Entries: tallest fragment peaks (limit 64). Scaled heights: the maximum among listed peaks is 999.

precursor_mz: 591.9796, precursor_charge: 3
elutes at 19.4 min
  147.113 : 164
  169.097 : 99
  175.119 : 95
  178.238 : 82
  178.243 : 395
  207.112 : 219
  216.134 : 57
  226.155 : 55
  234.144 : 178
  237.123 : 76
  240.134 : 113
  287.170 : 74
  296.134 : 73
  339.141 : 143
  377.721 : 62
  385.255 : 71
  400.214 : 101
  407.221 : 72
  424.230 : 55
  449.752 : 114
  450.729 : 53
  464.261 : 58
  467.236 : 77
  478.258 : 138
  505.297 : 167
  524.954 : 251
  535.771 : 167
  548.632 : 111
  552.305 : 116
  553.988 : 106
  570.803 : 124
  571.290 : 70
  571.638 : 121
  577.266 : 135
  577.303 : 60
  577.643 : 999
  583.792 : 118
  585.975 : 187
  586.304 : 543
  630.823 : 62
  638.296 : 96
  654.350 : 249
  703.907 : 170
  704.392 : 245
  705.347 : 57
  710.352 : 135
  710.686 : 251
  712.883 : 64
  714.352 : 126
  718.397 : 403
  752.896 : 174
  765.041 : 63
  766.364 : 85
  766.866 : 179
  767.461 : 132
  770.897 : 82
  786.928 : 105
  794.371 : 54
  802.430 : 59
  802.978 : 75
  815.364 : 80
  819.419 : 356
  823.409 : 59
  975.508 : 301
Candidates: {"[Carbamyl]-SAHKGFKGVDAQGTLSK": 0.65}
Annotation:
  147.113 : 164 [y1]
  169.097 : 99 [unassigned]
  175.119 : 95 [unassigned]
  178.238 : 82 [unassigned]
  178.243 : 395 [unassigned]
  207.112 : 219 [unassigned]
  216.134 : 57 [y2-H2O]
  226.155 : 55 [unassigned]
  234.144 : 178 [y2]
  237.123 : 76 [unassigned]
  240.134 : 113 [unassigned]
  287.170 : 74 [unassigned]
  296.134 : 73 [unassigned]
  339.141 : 143 [b3]
  377.721 : 62 [unassigned]
  385.255 : 71 [unassigned]
  400.214 : 101 [b7^2]
  407.221 : 72 [unassigned]
  424.230 : 55 [unassigned]
  449.752 : 114 [unassigned]
  450.729 : 53 [unassigned]
  464.261 : 58 [unassigned]
  467.236 : 77 [b4]
  478.258 : 138 [b9^2]
  505.297 : 167 [y5]
  524.954 : 251 [y15^3]
  535.771 : 167 [b10^2]
  548.632 : 111 [y16^3]
  552.305 : 116 [y11^2]
  553.988 : 106 [unassigned]
  570.803 : 124 [unassigned]
  571.290 : 70 [b11^2]
  571.638 : 121 [unassigned]
  577.266 : 135 [unassigned]
  577.303 : 60 [unassigned]
  577.643 : 999 [unassigned]
  583.792 : 118 [unassigned]
  585.975 : 187 [precursor-H2O^3]
  586.304 : 543 [precursor-NH3^3]
  630.823 : 62 [unassigned]
  638.296 : 96 [unassigned]
  654.350 : 249 [y13^2]
  703.907 : 170 [unassigned]
  704.392 : 245 [y7]
  705.347 : 57 [b14-H2O^2]
  710.352 : 135 [unassigned]
  710.686 : 251 [unassigned]
  712.883 : 64 [unassigned]
  714.352 : 126 [b14^2]
  718.397 : 403 [y14^2]
  752.896 : 174 [unassigned]
  765.041 : 63 [unassigned]
  766.364 : 85 [unassigned]
  766.866 : 179 [unassigned]
  767.461 : 132 [unassigned]
  770.897 : 82 [b15^2]
  786.928 : 105 [y15^2]
  794.371 : 54 [unassigned]
  802.430 : 59 [unassigned]
  802.978 : 75 [unassigned]
  815.364 : 80 [unassigned]
  819.419 : 356 [y8]
  823.409 : 59 [unassigned]
  975.508 : 301 [y10]

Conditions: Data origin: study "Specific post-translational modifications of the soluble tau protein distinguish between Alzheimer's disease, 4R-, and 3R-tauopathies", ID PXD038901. The sample under study is from Homo sapiens. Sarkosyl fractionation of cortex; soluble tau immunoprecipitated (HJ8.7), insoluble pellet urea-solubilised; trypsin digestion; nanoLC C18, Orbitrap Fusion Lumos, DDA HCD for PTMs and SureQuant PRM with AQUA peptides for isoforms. Sample conditions: material: post mortem brain cortex. The protein sample was treated with trypsin for digestion. Fragmentation was carried out by HCD, with Orbitrap Fusion Lumos as the instrument.